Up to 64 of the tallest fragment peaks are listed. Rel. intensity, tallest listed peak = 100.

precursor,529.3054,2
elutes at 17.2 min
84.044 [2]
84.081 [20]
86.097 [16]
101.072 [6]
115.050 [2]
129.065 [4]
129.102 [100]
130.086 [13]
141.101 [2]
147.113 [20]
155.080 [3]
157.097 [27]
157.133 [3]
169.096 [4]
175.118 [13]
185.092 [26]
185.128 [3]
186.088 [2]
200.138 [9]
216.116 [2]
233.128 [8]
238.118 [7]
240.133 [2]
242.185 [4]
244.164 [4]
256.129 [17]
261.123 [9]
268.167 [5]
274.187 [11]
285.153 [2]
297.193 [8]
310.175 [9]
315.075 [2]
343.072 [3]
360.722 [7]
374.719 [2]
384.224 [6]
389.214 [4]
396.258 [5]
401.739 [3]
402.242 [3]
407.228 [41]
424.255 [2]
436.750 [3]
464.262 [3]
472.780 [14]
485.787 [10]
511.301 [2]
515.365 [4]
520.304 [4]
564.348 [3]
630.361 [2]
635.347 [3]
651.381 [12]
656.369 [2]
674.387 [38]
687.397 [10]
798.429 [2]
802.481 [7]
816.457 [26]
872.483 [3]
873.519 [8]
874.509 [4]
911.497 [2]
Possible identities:
1. SPAKPGIPYK, 99%
Chemical formula: C50H80N12O13
Calculated monoisotopic mass: 1056.5968 Da
Precursor error: -0.5 ppm
Share of listed intensity explained: 72%
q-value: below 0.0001
Protein match: proton-translocating NAD(P)(+) transhydrogenase (Nnt, A0A8I6A0P0)
Location: 101-110
Protein's organism: Rattus norvegicus
Order taken from the database: P5-I7
Assignments: 84.081 is K-NH3 immonium, 86.097 is L/I immonium, 129.102 is y1-H2O, 130.086 is y1-NH3, 141.101 is internal PA-CO, 147.113 is y1, 155.080 is internal PG, 157.097 is a2, 169.096 is internal PA, 185.092 is b2, 200.138 is internal AK, 233.128 is internal PY-CO, 238.118 is b3-H2O, 256.129 is b3, 261.123 is internal PY, 268.167 is internal PGI, 297.193 is internal PAK, 310.175 is y2, 374.719 is b8++, 384.224 is b4, 396.258 is internal KPGI, 407.228 is y3, 485.787 is y9++, 564.348 is internal PAKPGI, 651.381 is b7, 674.387 is y6, 802.481 is y7, 873.519 is y8, 911.497 is b9

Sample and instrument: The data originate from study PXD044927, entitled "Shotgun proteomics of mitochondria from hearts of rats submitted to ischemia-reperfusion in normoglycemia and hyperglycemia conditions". The sample under study is from Rattus norvegicus. Experimental condition: material: cardiac mitochondria; treatment: ex vivo ischemia-reperfusion; medium: hyperglycemic Krebs-Henseleit buffer. Digestion: trypsin. Acquisition was done on Q Exactive HF.